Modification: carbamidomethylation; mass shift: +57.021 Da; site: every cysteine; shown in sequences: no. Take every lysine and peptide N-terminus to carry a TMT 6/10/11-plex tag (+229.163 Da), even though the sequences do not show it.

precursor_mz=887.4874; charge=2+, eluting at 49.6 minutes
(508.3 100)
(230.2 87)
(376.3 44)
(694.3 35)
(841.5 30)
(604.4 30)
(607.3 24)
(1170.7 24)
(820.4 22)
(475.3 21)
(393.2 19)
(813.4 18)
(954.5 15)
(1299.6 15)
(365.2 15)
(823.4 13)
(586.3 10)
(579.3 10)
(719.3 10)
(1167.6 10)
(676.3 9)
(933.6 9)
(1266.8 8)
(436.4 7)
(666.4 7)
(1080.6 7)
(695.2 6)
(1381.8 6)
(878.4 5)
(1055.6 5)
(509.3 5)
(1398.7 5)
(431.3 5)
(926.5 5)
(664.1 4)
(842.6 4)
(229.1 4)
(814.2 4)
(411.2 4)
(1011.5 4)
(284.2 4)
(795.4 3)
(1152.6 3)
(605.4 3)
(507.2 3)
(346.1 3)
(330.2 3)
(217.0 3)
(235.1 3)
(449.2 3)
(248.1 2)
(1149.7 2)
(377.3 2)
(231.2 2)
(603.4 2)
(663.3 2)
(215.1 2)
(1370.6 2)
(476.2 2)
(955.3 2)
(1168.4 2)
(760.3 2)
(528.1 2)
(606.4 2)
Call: YDVSFITDEVK
Reliability: 99%
Alternative assignments: none close
Modified residues: only the fixed ones; Theoretical neutral mass: 1772.9602 Da; Share of listed intensity explained: 78%; Cleavages seen: 10 of 10; Protein match: Microsomal triglyceride transfer protein large subunit (Mttp, O08601); Location: 511-521; Protein's organism: Mus musculus; Order not shown by the fragments: none
Annotation: 376.3 y1; 475.3 y2; 604.4 y3; 719.3 y4; 820.4 y5; 933.6 y6; 1080.6 y7; 1167.6 y8; 1266.8 y9; 1381.8 y10; 393.2 b1; 508.3 b2; 607.3 b3; 694.3 b4; 841.5 b5; 954.5 b6; 1055.6 b7; 1170.7 b8; 1299.6 b9; 1398.7 b10; 586.3 y3-H2O; 1149.7 y8-H2O; 676.3 b4-H2O; 823.4 b5-H2O; 1152.6 b8-H2O; 365.2 a1; 579.3 a3; 666.4 a4; 813.4 a5; 926.5 a6; 878.4 precursor-H2O++; 377.3 y1 isotope; 476.2 y2 isotope; 509.3 b2 isotope; 605.4 y3 isotope; 695.2 b4 isotope; 842.6 b5 isotope; 955.3 b6 isotope; 1168.4 y8 isotope

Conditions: The sample was sourced from Mus musculus. Digestion protease: trypsin. Measurements were performed with Orbitrap Eclipse as the instrument. Low-resolution MS/MS; allow 0.5 m/z on fragment masses.